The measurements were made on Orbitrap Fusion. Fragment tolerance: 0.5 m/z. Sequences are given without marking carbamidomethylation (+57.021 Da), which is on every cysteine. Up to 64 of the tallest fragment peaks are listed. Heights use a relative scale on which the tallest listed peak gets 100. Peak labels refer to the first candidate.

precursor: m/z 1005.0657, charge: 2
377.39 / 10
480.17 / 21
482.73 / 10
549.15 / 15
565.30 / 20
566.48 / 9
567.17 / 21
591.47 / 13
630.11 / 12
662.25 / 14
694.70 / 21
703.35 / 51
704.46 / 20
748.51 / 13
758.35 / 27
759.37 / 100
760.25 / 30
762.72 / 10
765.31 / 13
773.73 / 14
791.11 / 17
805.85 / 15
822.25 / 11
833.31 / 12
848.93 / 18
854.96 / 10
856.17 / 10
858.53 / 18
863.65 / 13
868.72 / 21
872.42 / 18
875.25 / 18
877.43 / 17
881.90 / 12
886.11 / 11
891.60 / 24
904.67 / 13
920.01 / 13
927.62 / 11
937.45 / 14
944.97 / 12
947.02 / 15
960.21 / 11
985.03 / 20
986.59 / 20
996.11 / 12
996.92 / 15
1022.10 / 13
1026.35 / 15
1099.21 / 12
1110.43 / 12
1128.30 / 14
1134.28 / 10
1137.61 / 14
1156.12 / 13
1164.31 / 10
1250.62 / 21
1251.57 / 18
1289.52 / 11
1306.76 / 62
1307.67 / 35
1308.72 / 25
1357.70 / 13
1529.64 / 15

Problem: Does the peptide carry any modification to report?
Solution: Modified: yes (a heavy SILAC label on K1, a heavy SILAC label on K6, a heavy SILAC label on K11 and a heavy SILAC label on K18).

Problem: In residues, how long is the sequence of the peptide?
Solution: It contains 18 residues.

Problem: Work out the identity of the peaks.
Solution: 480.17: b4, 549.15: b5-H2O, 565.30: y5, 566.48: y5 13C, 567.17: b5, 662.25: y6, 703.35: b6, 704.46: b6 13C, 759.37: y7, 760.25: y7 13C, 863.65: b16++ or y16-H2O++, 872.42: y16++, 877.43: y8-H2O, 986.59: b9, 996.11: precursor-H2O++, 1110.43: y10, 1250.62: b11, 1251.57: b11 13C, 1306.76: y12, 1307.67: y12 13C, 1529.64: y14

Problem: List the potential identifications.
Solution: K[Label:13C(6)15N(2)]EVDSK[Label:13C(6)15N(2)]PVSQK[Label:13C(6)15N(2)]PPPPSEK[Label:13C(6)15N(2)] (very strong)

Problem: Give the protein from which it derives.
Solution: BAG family molecular chaperone regulator 3 (BAG3, O95817), residues 344 to 361.

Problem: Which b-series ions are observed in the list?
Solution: b4, b5, b6, b9 and b11.

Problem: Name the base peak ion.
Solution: The annotation at m/z 759.37 is y7, which stands for the last 7 residues (PPPPSEK), charge 1+.

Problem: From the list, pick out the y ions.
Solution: y5, y6, y7, y10, y12, y14 and y16.